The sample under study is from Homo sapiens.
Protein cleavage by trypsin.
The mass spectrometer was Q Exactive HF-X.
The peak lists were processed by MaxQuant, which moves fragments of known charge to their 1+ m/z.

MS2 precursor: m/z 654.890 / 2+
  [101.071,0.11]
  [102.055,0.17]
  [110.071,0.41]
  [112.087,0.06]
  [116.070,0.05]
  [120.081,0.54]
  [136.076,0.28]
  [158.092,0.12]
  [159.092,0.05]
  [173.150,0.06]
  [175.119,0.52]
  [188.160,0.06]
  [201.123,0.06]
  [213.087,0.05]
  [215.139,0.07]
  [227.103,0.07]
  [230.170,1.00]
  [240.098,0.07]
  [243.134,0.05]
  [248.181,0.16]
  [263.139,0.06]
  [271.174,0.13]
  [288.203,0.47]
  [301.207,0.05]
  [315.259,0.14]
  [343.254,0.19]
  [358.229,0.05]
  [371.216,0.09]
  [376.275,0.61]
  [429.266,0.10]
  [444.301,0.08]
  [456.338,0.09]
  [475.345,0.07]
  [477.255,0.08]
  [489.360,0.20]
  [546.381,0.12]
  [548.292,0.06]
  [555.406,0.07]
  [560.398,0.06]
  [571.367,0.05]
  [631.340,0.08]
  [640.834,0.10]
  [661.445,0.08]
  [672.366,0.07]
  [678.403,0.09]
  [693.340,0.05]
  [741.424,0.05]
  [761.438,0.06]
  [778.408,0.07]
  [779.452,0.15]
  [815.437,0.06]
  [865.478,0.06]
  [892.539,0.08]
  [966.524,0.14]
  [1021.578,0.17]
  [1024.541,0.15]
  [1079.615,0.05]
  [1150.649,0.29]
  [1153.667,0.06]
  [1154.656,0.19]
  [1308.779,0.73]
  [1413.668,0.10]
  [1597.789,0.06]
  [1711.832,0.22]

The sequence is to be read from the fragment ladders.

The precursor's neutral mass is 1307.765 Da, given m/z 654.890 and charge 2+.

y ions, from the C-terminus, starting at water plus a proton (19.018):
y1 175.119: +156.101 = R
y2 288.203: +113.084 = L/I
y ion 865.478: +577.275 = a gap that this step does not resolve
y ion 966.524: +101.046 = T
Beyond the last y ion, up to the whole peptide (MH+): 342.25 = L/I with the terminal +229.16

b ladder as read from the N-terminus, with a proton (1.007) as the base:
b1 343.254: +342.247 = L/I with the terminal +229.16
b2 444.301: +101.047 = T
b4 678.403: +234.102 = perhaps A + Y, or F + S, or H + P (order unknown)
b5 779.452: +101.049 = T
b6 892.539: +113.087 = L/I
b7 1021.578: +129.039 = E
Taking water and the last b ion from MH+ leaves 269.18 = perhaps L/I + R (order unknown)

That gives [TMT6plex]-LT[gap 234.102]TLELR; these steps do not settle the rest. Leu and Ile weigh the same, so both are written L.

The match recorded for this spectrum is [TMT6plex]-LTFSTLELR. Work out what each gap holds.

The gap of 234.102 is FS, calculated 234.100.
The whole peptide comes to 1307.765 Da, against 1307.765 measured.

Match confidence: very high
Fragment annotation: 102.055 (Imm-E), 112.087 (Imm-R-17), 120.081 (Imm-F), 158.092 (y(1)-17), 175.119 (y(1)), 230.170 (cleaved tag), 271.174 (y(2)-17), 288.203 (y(2)), 315.259 (a(1)), 343.254 (b(1)), 444.301 (b(2)), 678.403 (b(4)), 761.438 (b(5)-18), 779.452 (b(5)), 865.478 (y(7)), 892.539 (b(6)), 966.524 (y(8)), 1021.578 (b(7)), 1308.779 (prec)